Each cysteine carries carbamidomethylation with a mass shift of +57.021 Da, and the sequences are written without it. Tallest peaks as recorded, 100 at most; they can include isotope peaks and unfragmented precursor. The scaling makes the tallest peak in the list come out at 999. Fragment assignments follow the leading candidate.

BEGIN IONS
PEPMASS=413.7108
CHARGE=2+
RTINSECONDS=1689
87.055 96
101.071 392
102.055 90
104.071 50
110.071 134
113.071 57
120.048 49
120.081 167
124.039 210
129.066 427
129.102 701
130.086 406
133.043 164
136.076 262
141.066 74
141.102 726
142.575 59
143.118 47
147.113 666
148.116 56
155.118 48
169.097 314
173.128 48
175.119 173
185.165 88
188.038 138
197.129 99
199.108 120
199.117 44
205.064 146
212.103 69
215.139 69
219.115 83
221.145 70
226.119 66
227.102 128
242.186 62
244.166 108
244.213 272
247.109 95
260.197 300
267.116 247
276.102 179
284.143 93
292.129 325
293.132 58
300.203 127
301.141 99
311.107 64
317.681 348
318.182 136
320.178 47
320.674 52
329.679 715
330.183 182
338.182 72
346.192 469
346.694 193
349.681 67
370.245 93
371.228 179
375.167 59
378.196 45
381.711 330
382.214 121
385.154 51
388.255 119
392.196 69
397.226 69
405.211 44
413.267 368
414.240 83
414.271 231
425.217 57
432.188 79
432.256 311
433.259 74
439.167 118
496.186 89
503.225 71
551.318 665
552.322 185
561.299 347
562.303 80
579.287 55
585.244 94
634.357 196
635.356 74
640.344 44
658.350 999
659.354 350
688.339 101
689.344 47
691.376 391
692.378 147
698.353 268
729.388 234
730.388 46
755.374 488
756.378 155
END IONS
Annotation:
| m/z | ion |
|---|---|
| 129.102 | y1-H2O |
| 147.113 | y1 |
| 551.318 | y4 |
| 755.374 | y6 |
| 129.066 | b2 |
| 130.086 | y1-NH3 |
| 101.071 | a2 |
| 691.376 | y6-CH4SO |
| 317.681 | y5-CH4SO²⁺ |
| 381.711 | precursor-CH4SO²⁺ |
| 260.197 | y2 |
| 698.353 | y5 |
| 136.076 | imm Y |
| 634.357 | y5-CH4SO |
| 552.322 | y4+i |
| 276.102 | b3 |
| 371.228 | y3-NH3 |
| 756.378 | y6+i |
| 692.378 | y6-CH4SO+i |
| 318.182 | y5-CH4SO²⁺+i |
| 382.214 | precursor-CH4SO²⁺+i |
| 388.255 | y3 |
| 439.167 | b4 |
| 370.245 | y3-H2O |
| 496.186 | int(GM[Oxidation]YQ) |
| 635.356 | y5-CH4SO+i |
| 503.225 | b5-CH4SO |
| 212.103 | b3-CH4SO |
| 349.681 | y5²⁺ |
| 242.186 | y2-H2O |
| 375.167 | b4-CH4SO |
| 148.116 | y1+i |
| 405.211 | int(YQI) |
First choice: AGM[Oxidation]YQIK - 99%
Modifications: oxidation on M3
Precursor mass error: +1.9 ppm
Explained intensity: 43%
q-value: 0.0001
Order not shown by the fragments: none

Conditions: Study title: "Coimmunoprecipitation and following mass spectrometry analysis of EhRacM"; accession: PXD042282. The sample was prepared from Entamoeba histolytica HM-1:IMSS. Sample conditions: strain: HM-1:IMSS; material: trophozoites; genotype: empty vector (pEhEx-HA mock); treatment: DSP crosslinking; medium: BIS medium; extract: anti-HA co-immunoprecipitation eluate. Peptides were generated by digestion with trypsin. Measured on Orbitrap Fusion Lumos.